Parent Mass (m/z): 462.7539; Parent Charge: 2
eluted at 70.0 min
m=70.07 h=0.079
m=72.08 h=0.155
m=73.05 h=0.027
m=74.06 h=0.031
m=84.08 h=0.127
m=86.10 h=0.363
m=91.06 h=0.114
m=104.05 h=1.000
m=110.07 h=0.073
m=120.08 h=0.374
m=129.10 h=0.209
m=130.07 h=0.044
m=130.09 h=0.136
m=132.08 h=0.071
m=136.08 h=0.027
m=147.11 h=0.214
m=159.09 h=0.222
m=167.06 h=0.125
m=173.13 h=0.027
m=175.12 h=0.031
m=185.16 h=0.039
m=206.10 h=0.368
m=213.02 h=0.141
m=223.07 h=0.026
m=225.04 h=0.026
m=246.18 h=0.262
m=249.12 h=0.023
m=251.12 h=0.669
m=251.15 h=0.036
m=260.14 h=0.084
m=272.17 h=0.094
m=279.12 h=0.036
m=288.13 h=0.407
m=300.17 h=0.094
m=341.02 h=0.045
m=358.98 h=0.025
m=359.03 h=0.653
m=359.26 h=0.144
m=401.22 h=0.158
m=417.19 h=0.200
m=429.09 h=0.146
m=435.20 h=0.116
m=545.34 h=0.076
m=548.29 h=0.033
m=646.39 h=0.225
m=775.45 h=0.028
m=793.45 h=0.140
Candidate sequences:
1. MFTWLVK [50%]
2. MFTWIVK [50%]
The I/L forms fit the peaks equally well.
Ion assignments for the first candidate:
m=70.07 h=0.079 <?>
m=72.08 h=0.155 <imm(V)>
m=73.05 h=0.027 <?>
m=74.06 h=0.031 <imm(T)>
m=84.08 h=0.127 <imm(K-NH3)>
m=86.10 h=0.363 <imm(L/I)>
m=91.06 h=0.114 <?>
m=104.05 h=1.000 <imm(M)>
m=110.07 h=0.073 <?>
m=120.08 h=0.374 <imm(F)>
m=129.10 h=0.209 <y1-H2O>
m=130.07 h=0.044 <?>
m=130.09 h=0.136 <y1-NH3>
m=132.08 h=0.071 <?>
m=136.08 h=0.027 <?>
m=147.11 h=0.214 <y1>
m=159.09 h=0.222 <imm(W)>
m=167.06 h=0.125 <?>
m=173.13 h=0.027 <?>
m=175.12 h=0.031 <?>
m=185.16 h=0.039 <?>
m=206.10 h=0.368 <?>
m=213.02 h=0.141 <?>
m=223.07 h=0.026 <?>
m=225.04 h=0.026 <?>
m=246.18 h=0.262 <y2>
m=249.12 h=0.023 <FT internal>
m=251.12 h=0.669 <a2>
m=251.15 h=0.036 <?>
m=260.14 h=0.084 <TW-CO internal>
m=272.17 h=0.094 <WL-CO internal>
m=279.12 h=0.036 <b2>
m=288.13 h=0.407 <TW internal>
m=300.17 h=0.094 <WL internal>
m=341.02 h=0.045 <?>
m=358.98 h=0.025 <?>
m=359.03 h=0.653 <?>
m=359.26 h=0.144 <y3>
m=401.22 h=0.158 <TWL internal>
m=417.19 h=0.200 <FTW-H2O internal>
m=429.09 h=0.146 <?>
m=435.20 h=0.116 <FTW internal>
m=545.34 h=0.076 <y4>
m=548.29 h=0.033 <FTWL internal>
m=646.39 h=0.225 <y5>
m=775.45 h=0.028 <y6-H2O>
m=793.45 h=0.140 <y6>

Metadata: The sample was prepared from Dreissena polymorpha. Enzyme used for proteolysis: trypsin. The peptides were measured on Q Exactive.